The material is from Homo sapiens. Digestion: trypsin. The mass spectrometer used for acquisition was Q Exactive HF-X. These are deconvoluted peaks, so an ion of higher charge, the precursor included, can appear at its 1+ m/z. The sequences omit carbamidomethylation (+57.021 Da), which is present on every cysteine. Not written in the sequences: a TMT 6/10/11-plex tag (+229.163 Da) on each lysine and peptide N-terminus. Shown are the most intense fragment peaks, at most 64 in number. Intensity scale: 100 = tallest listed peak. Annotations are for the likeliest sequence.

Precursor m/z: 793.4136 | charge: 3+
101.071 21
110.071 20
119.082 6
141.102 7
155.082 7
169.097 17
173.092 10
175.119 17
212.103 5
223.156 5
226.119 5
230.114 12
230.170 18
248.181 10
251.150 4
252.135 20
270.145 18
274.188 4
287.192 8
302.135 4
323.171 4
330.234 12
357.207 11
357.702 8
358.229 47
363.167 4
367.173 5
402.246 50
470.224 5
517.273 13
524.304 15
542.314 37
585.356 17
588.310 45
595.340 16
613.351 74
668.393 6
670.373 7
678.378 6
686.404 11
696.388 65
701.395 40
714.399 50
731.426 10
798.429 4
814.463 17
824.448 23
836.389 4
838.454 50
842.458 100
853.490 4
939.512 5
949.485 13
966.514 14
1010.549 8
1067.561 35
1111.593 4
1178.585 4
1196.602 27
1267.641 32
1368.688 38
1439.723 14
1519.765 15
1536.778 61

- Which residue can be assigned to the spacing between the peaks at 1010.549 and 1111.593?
  The separation is 101.044, consistent with threonine (T) at residue mass 101.048.

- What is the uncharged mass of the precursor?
  M = (m/z − 1.00728) × 3 = 2377.219 Da.

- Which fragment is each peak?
  175.119 -> y(1) +R, 274.188 -> y(2) +V, 402.246 -> y(3) +Q, 517.273 -> y(4) +D, 588.310 -> y(5) +A, 701.395 -> y(6) +I, 838.454 -> y(7) +H, 966.514 -> y(8) +Q, 1067.561 -> y(9) +T, 1196.602 -> y(10) +E, 1267.641 -> y(11) +A, 1368.688 -> y(12) +T, 1439.723 -> y(13) +A, 1536.778 -> y(14) +P, 287.192 -> b(1) +G, 358.229 -> b(2) +A, 542.314 -> b(4) +PS, 613.351 -> b(5) +A, 714.399 -> b(6) +T, 842.458 -> b(7) +Q, 939.512 -> b(8) +P, 1010.549 -> b(9) +A, 1111.593 -> b(10) +T, 949.485 -> y(8)-NH3, 1178.585 -> y(10)-H2O, 1519.765 -> y(14)-NH3, 524.304 -> b(4)-H2O, 595.340 -> b(5)-H2O, 696.388 -> b(6)-H2O, 824.448 -> b(7)-H2O, 330.234 -> a(2), 585.356 -> a(5), 686.404 -> a(6), 814.463 -> a(7), 141.102 -> int(AP-CO), 155.082 -> int(AT-H2O), 169.097 -> int(AP), 173.092 -> int(AT), 212.103 -> int(TQ-H2O), 223.156 -> int(HI-CO), 226.119 -> int(QP), 230.114 -> int(TQ), 251.150 -> int(HI), 252.135 -> int(PAT-H2O), 270.145 -> int(PAT), 302.135 -> int(TAE), 367.173 -> int(TQH), 470.224 -> int(PATAE), 101.071 -> immonium Q, 110.071 -> immonium H, 230.170 -> whole tag

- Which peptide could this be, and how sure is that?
  GAPSATQPATAETQHIADQVR (0.99)

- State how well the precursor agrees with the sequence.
  The m/z should be 793.4136 in theory, so the error is 0.0 ppm.